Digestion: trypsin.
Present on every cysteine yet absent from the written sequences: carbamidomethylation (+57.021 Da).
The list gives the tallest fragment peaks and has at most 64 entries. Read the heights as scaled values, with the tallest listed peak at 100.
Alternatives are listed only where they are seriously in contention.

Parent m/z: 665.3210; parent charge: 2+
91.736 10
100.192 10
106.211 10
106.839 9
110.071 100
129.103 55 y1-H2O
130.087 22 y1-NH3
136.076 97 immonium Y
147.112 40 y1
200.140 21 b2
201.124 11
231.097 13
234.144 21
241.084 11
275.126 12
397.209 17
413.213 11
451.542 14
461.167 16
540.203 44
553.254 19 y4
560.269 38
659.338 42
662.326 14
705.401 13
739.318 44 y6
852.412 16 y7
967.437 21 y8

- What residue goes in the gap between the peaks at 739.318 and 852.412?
  The residue matching the gap of 113.094 is leucine or isoleucine (L/I), residue mass 113.084.

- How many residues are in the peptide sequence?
  A total of 11 residues.

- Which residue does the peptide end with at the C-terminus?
  K = lysine.

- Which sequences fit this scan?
  KAYDLGENYEK (confidence 98%)